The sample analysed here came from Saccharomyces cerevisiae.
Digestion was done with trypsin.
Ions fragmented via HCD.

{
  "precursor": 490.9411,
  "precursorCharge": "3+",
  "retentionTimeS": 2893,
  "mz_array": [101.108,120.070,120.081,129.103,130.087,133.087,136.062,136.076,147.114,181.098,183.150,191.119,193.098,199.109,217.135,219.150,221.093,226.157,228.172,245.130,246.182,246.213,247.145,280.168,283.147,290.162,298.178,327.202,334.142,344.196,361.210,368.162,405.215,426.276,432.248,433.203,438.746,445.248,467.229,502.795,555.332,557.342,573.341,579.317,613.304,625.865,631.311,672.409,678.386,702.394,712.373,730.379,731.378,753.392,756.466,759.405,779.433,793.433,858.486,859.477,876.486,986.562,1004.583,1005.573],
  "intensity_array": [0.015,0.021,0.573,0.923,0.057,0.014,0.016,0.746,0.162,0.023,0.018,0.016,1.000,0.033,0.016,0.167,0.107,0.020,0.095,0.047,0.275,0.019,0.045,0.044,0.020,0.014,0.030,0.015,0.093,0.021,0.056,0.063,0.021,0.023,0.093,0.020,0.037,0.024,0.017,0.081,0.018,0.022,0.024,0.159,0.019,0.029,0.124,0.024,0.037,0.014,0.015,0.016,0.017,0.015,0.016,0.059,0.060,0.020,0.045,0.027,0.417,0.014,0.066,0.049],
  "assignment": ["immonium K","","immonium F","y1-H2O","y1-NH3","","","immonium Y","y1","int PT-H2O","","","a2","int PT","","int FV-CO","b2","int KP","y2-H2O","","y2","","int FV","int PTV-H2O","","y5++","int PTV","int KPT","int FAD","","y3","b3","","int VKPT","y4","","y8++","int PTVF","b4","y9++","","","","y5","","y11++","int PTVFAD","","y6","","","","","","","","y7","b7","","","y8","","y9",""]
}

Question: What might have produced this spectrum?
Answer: GYFVKPTVFADVK (prob. 99%)

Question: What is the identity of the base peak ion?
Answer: The signal at m/z 193.098 corresponds to a2, namely the first 2 residues (GY), charge 1+, minus CO.

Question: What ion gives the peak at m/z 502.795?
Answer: m/z 502.795, ion y9++, the last 9 residues (KPTVFADVK), charge 2+.

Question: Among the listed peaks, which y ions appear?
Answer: y1, y2, y3, y4, y5, y6, y7, y8, y9 and y11.